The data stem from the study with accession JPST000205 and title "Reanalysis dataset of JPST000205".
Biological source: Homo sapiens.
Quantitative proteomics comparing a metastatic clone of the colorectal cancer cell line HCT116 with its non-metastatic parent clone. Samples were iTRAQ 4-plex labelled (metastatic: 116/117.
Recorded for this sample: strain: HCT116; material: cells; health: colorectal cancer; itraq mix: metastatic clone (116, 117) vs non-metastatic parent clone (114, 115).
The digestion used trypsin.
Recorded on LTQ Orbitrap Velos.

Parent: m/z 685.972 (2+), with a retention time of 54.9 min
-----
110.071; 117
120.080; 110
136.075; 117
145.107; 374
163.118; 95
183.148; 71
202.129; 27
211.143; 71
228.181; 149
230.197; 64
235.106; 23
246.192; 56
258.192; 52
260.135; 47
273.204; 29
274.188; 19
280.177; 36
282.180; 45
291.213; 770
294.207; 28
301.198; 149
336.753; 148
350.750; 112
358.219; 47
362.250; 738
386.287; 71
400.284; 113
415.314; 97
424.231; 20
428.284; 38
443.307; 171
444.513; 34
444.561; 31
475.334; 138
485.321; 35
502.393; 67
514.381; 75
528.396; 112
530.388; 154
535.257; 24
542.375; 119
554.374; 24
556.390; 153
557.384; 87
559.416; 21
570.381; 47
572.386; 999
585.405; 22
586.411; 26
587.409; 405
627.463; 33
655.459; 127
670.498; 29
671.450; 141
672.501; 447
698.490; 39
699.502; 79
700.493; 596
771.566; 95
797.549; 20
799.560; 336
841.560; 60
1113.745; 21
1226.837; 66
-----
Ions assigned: 145.11 = whole tag | 183.15 = int PL-28 | 211.14 = int PL | 230.20 = a1 | 258.19 = b1 | 273.20 = y1-18 | 274.19 = y1-17 | 282.18 = int PLA | 291.21 = y1 | 350.75 = b4^2+ | 362.25 = y2 | 400.28 = b5^2+ | 443.31 = int K[iTRAQ4plex]GI | 475.33 = y3 | 502.39 = a2 | 530.39 = b2 | 542.38 = int K[iTRAQ4plex]GIV | 554.37 = y4-18 | 557.38 = y8^2+ | 559.42 = a3 | 570.38 = b3-17 | 572.39 = y4 | 587.41 = b3 | 671.45 = y5 | 672.50 = a4 | 700.49 = b4 | 771.57 = a5 | 799.56 = b5 | 841.56 = y7 | 1113.75 = y8
Candidate: [iTRAQ4plex]-LK[iTRAQ4plex]GIVPLAK[iTRAQ4plex]
Assignment confidence: 0.99
Mods: an iTRAQ 4-plex tag on the N-terminus, an iTRAQ 4-plex tag on K2 and an iTRAQ 4-plex tag on K9; Chemical formula: C57[13C]9H119N14[15N]3O13; Calculated mass: 1369.9386 Da; From protein: Protein disulfide-isomerase A3 (PDIA3, P30101); Position in protein: 74-82; Protein's organism: Homo sapiens